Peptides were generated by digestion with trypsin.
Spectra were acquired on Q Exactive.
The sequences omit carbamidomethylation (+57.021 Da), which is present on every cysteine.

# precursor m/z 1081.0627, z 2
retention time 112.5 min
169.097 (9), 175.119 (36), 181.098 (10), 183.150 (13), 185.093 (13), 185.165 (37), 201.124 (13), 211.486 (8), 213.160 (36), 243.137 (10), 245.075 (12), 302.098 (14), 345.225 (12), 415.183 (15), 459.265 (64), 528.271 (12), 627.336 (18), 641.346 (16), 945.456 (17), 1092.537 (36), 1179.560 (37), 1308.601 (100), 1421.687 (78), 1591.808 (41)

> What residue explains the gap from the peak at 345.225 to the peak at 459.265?
For a gap of 114.040, the match is asparagine (N), with residue mass 114.043.

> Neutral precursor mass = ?
Computed: 2160.111 Da. Method: (m/z − 1.00728) × 2.

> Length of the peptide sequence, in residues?
19 residues.

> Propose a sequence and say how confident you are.
VLLDEGLIESFEELDNGLR [firm]

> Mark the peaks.
175.119: y1 | 185.165: a2 | 213.160: b2 | 245.075: internal-DE | 302.098: internal-DEG | 345.225: y3 | 415.183: internal-LDEG | 459.265: y4 | 627.336: b6 | 945.456: y8 | 1092.537: y9 | 1179.560: y10 | 1308.601: y11 | 1421.687: y12 | 1591.808: y14